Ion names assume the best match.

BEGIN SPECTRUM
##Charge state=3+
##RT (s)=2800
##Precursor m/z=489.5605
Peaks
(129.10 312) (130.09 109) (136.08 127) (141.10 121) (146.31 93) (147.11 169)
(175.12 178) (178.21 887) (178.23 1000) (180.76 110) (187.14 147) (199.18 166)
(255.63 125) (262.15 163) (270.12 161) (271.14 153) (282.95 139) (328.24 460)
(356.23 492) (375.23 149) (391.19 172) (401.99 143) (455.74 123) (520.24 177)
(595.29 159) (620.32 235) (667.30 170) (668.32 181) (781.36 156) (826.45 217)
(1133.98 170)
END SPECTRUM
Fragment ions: [(175.12, "y1 +R"), (262.15, "y2 +S"), (391.19, "y3 +E"), (520.24, "y4 +E"), (667.30, "y5 +F"), (781.36, "y6 +N"), (668.32, "b4-H2O")]
Leading candidate: EWQK[+114.0429]NFEESR
Confidence: 99%
Modifications: a diglycine remnant of ubiquitin on K4 | Calculated mass: 1465.6586 Da | Mass error: +0.7 ppm | Cleavages seen: 6 of 9 | Organism: Homo sapiens | Order not fixed by the main ion series: E1-K4

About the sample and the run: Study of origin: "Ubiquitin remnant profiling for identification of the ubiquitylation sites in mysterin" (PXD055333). This one is from Homo sapiens. Protein digestion was performed with trypsin. Spectra were recorded on Orbitrap Fusion Lumos using HCD fragmentation.